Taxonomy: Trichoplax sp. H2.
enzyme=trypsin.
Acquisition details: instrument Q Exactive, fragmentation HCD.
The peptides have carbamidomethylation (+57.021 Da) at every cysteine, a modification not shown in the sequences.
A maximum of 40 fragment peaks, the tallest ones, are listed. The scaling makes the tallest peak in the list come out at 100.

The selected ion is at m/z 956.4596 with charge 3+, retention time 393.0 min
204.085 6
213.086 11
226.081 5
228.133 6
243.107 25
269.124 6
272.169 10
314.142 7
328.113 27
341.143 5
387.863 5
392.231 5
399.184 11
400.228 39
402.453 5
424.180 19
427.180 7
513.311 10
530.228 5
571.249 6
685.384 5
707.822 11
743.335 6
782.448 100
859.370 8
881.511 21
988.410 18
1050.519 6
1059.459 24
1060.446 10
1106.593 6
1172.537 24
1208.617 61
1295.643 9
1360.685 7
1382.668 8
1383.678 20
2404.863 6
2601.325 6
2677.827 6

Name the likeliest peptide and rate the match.
1. SVCDHFLEALNQASSPDDVPTAIGAPR, 99%

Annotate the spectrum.
y2 (272.17); y4 (400.23); y5 (513.31); y7 (685.38); y8 (782.45); y9 (881.51); y12 (1208.62); y13 (1295.64); y14 (1382.67); b7 (859.37); b8 (988.41); b9 (1059.46); b9²⁺ (530.23); b10 (1172.54); b12²⁺ (707.82); b13²⁺ (743.34); PD internal (213.09); LN internal (228.13); NQ internal (243.11); NQA internal (314.14); PDD internal (328.11); PDDV internal (427.18)